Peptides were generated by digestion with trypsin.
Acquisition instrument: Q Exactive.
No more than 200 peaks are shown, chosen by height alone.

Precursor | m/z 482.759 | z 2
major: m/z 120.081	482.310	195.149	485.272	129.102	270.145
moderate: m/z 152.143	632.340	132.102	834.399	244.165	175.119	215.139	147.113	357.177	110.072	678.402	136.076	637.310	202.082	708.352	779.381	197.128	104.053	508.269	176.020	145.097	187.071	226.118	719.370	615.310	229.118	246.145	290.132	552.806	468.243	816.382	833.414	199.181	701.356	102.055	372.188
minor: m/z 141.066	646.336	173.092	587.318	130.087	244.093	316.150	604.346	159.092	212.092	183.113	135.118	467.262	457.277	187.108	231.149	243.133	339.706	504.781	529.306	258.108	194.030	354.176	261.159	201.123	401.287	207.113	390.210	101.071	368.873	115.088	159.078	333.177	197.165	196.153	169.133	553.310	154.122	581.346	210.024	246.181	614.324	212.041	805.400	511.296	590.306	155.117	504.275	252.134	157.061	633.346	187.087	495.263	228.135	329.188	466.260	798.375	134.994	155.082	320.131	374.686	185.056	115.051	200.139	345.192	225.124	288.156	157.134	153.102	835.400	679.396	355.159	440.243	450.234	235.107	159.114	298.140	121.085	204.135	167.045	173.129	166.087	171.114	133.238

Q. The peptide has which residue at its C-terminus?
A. The residue is leucine or isoleucine (L/I).

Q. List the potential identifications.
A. KNELFSNL, 0.99

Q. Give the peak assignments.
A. 132.102 [y1] | 246.145 [y2] | 333.177 [y3] | 372.188 [b3] | 485.272 [b4] | 632.340 [b5] | 719.370 [b6] | 833.414 [b7] | 228.135 [y2-H2O] | 229.118 [y2-NH3] | 316.150 [y3-NH3] | 226.118 [b2-NH3] | 354.176 [b3-H2O] | 355.159 [b3-NH3] | 467.262 [b4-H2O] | 468.243 [b4-NH3] | 614.324 [b5-H2O] | 615.310 [b5-NH3] | 701.356 [b6-H2O] | 816.382 [b7-NH3] | 457.277 [a4] | 604.346 [a5] | 357.177 [int. NEL] | 102.055 [immonium E] | 120.081 [immonium F] | 121.085 [immonium F 13C] | 633.346 [b5 13C]